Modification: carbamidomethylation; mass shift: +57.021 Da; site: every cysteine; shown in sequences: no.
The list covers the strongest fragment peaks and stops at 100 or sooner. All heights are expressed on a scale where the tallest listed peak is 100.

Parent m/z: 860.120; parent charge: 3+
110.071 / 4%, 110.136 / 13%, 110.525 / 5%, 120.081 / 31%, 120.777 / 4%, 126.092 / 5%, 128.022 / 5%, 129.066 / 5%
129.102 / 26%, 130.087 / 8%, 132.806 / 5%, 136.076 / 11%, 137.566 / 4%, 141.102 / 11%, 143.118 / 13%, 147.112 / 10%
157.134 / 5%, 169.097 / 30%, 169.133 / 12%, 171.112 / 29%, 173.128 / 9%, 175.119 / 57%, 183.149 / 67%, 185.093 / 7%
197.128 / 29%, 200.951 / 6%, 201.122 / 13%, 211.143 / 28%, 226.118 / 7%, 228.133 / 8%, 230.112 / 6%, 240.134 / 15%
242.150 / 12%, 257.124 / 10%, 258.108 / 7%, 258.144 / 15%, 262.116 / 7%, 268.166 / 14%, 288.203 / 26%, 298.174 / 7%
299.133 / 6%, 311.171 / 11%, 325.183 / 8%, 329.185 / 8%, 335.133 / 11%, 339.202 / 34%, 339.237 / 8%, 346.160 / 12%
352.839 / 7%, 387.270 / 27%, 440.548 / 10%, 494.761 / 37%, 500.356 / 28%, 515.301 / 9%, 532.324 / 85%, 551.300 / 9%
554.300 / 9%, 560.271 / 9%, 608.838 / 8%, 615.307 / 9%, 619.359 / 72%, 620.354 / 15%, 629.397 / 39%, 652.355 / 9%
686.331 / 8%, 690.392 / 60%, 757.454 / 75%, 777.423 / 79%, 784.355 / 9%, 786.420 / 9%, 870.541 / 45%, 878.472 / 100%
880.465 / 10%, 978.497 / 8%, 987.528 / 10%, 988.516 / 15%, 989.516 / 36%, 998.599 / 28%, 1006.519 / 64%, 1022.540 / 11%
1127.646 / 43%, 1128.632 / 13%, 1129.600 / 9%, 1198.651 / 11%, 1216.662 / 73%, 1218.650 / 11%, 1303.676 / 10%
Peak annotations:
175.12 → y1 +R
532.32 → y4 +PLF
619.36 → y5 +S
690.39 → y6 +A
777.42 → y7 +S
878.47 → y8 +T
1006.52 → y9 +Q
1216.66 → y11 +PI
608.84 → y11^2+
652.36 → y12^2+ +S
171.11 → b2 +AV
258.14 → b3 +S
515.30 → y4-NH3
988.52 → y9-H2O
494.76 → y9-H2O^2+
551.30 → y10-H2O^2+
1198.65 → y11-H2O
240.13 → b3-H2O
143.12 → a2
173.13 → int SL-CO
183.15 → int PI-CO
185.09 → int SP
201.12 → int SL
211.14 → int PI
230.11 → int QT
242.15 → int LQ
257.12 → int QQ
298.17 → int SPI
339.20 → int PIQ
120.08 → immonium F
136.08 → immonium Y
Proposed sequence: AVSLQQLTYGN(+0.98)VSPIQTSASPLFR, very low or AVSLQ(+0.98)QLTYGNVSPIQTSASPLFR, very low or AVSLQQ(+0.98)LTYGNVSPIQTSASPLFR, very low
Organism: Homo sapiens
Measured neutral mass: 2577.338 Da

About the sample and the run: Biological source: Homo sapiens. Enzyme: trypsin. Fragmentation method: HCD.